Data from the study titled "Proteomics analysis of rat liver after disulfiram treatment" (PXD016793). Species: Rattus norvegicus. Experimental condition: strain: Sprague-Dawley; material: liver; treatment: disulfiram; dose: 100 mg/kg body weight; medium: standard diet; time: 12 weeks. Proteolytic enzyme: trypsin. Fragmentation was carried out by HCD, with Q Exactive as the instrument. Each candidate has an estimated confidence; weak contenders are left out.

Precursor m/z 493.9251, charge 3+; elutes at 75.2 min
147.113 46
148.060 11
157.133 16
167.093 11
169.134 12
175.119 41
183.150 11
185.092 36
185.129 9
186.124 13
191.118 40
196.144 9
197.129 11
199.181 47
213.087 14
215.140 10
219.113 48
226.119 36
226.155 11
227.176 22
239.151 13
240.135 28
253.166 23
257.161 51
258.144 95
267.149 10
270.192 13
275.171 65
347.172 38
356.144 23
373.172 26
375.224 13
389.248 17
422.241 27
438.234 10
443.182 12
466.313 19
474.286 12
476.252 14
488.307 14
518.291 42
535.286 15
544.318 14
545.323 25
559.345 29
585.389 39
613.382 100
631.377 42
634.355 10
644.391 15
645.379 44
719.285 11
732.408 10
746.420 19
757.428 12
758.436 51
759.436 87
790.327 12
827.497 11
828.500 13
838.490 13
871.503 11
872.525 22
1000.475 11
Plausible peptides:
#1 EHH(cam)FEAIALVEK [20%]
#2 EH(cam)HFEAIALVEK [20%]
The site of the modification is ambiguous.
Observed mass: 1478.753 Da
Marked peaks under the best match: 147.113 [y1+] | 258.144 [y2-H2O+] | 375.224 [y3+] | 443.182 [b3-H2O+] | 488.307 [y4+] | 559.345 [y5+] | 719.285 [b5-H2O+] | 790.327 [b6-H2O+]